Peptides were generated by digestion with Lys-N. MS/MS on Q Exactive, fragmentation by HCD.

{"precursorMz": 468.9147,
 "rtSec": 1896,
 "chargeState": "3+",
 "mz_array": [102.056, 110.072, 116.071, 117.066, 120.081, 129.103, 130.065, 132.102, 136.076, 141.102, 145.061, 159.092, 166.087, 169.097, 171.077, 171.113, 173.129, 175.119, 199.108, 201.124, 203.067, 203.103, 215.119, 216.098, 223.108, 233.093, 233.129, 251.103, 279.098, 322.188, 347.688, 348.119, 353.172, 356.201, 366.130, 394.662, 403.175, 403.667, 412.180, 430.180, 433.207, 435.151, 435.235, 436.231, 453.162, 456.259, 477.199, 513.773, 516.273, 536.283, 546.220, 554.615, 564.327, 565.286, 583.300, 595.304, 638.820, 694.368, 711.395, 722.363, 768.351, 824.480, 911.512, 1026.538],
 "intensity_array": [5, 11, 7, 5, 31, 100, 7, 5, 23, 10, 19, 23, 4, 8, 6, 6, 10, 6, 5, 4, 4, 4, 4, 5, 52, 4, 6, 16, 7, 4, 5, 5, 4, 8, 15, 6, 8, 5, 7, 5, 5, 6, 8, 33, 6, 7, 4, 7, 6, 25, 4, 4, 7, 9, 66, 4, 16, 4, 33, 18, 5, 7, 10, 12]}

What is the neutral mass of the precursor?
From (m/z − 1.00728) × 3 we get 1403.722 Da.

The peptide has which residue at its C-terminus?
Phenylalanine, symbol F.

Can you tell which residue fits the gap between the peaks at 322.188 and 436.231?
The peaks are 114.043 apart, matching asparagine (N) with residue mass 114.043.

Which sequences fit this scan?
1. KSYDSLKFNRF: confident

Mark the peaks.
y4 at 583.30, y3 at 436.23, y5 at 711.40, imm(F) at 120.08, imm(Y) at 136.08, y10++ at 638.82, int. SYD at 366.13, y8 at 1026.54, y7 at 911.51, y4-H2O at 565.29, y5++ at 356.20, y8++ at 513.77, y7++ at 456.26, y6 at 824.48, int. SYDS at 453.16, b2-NH3 at 199.11, y5-NH3++ at 347.69, int. SYD-H2O at 348.12, y9++ at 595.30, y1 at 166.09, b4-NH3 at 477.20, y5-NH3 at 694.37, y2 at 322.19

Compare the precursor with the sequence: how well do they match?
Error +1.8 ppm vs. calculated m/z 468.9139.